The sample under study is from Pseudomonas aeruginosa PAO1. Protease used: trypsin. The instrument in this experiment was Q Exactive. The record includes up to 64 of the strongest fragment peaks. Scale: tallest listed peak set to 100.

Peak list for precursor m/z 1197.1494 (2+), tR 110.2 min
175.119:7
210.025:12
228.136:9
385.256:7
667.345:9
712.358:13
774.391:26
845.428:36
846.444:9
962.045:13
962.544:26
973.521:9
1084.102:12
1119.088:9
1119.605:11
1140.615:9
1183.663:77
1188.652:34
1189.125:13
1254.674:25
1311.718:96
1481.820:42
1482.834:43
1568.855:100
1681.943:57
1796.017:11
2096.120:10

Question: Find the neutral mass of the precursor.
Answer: (m/z − 1.00728) × 2 = 2392.284 Da.

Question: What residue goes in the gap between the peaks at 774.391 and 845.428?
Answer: Peak-to-peak difference 71.037; matches alanine (A), residue mass 71.037.

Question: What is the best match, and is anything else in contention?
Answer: GVAAGDQLISGIGAPIKAGNSMPLR
Chance of being right: 99%
Runners-up: none found

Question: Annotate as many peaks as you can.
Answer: y16 = 1568.855 | y13 = 1311.718 | y11 = 1183.663 | y17 = 1681.943 | y15 13C = 1482.834 | y15 = 1481.820 | y8 = 845.428 | y7 = 774.391 | y19²⁺ 13C = 962.544 | b8 = 712.358 | y19²⁺ = 962.045 | b3 = 228.136 | y9 = 973.521 | y3 = 385.256 | y1 = 175.119

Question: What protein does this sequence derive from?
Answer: Large ribosomal subunit protein uL2 (rplB, Q9HWD8), residues 109 to 133.

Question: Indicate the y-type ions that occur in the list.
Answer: y1, y3, y7, y8, y9, y11, y13, y15, y16, y17 and y19.